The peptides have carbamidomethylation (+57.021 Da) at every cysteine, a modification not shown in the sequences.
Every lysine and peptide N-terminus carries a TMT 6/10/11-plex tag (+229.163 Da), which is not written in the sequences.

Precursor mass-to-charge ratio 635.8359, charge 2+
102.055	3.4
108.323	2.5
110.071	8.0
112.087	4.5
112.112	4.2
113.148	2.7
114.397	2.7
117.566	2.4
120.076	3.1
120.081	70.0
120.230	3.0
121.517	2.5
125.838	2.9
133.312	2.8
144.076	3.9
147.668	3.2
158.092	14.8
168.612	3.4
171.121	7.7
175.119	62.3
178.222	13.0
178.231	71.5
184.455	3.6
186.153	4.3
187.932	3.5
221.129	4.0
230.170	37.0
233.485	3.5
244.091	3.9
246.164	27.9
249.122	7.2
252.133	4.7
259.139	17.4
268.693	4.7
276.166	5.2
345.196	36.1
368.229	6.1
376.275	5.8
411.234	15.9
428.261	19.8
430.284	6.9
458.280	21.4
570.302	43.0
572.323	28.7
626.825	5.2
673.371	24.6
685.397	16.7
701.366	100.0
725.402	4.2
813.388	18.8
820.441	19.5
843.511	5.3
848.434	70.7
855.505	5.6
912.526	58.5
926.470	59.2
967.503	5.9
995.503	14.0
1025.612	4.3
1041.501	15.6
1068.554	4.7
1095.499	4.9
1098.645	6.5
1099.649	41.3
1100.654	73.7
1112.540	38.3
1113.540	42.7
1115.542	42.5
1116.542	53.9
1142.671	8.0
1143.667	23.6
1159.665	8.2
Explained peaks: 175.119 y1 +R | 276.166 y2 +T | 570.302 y4 +FF | 813.388 y6 +NE | 926.470 y7 +I | 345.196 b1 +D | 458.280 b2 +I | 572.323 b3 +N | 701.366 b4 +E | 848.434 b5 +F | 995.503 b6 +F | 158.092 y1-NH3 | 259.139 y2-NH3 | 430.284 a2 | 673.371 a4 | 820.441 a5 | 967.503 a6 | 626.825 parent-H2O^2 | 221.129 internal-FT-CO | 244.091 internal-NE | 249.122 internal-FT | 102.055 immonium E | 112.087 immonium R-NH3 | 120.081 immonium F | 230.170 cleaved tag
Best candidate: DINEFFTR
Posterior probability: 99%
PTMs: only the fixed ones
Elemental formula: C55[13C]4H88N13[15N]O17
Share of listed intensity explained: 49%
Backbone bonds with an ion: 7 of 7
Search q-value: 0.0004
Protein match: Sulfhydryl oxidase 1 (Qsox1, Q6IUU3)
Protein's organism: Rattus norvegicus

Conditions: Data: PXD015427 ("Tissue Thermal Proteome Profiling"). The sample derives from Rattus norvegicus. The protease here was trypsin. Recorded with HCD fragmentation (instrument: Q Exactive).